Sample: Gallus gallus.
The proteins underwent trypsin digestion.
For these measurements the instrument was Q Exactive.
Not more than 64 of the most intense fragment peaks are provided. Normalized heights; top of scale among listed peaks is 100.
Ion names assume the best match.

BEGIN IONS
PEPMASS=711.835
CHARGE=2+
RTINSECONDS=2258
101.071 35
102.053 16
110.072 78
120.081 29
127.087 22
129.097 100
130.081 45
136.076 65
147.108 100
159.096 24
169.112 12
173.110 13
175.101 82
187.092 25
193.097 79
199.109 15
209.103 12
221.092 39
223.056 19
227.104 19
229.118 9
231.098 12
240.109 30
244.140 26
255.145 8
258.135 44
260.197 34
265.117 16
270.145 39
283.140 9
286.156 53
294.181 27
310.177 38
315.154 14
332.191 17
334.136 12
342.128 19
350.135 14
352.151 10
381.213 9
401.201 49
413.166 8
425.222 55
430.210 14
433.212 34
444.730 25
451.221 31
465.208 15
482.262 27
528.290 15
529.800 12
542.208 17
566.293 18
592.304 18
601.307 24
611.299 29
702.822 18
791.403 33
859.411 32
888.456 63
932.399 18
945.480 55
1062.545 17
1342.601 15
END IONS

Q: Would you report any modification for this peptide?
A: No, there is none to report.

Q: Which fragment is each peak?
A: 332.191 = y3 | 566.293 = y5 | 791.403 = y7 | 888.456 = y8 | 444.730 = y8²⁺ | 945.480 = y9 | 221.092 = b2 | 350.135 = b3 | 193.097 = a2 | 702.822 = p-H2O²⁺ | 283.140 = int(QGP) | 101.071 = Q immonium | 136.076 = Y immonium

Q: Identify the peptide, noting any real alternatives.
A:
1) GYEQGPPQAYNAK - 0.99

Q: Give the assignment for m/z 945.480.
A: The signal at m/z 945.480 corresponds to y9, namely the last 9 residues (GPPQAYNAK), charge 1+.

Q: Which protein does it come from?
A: Zona occludens protein 1 (TJP1, A0A8V1A0B4), residues 1328 to 1340.

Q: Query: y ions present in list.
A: y3, y5, y7, y8 and y9.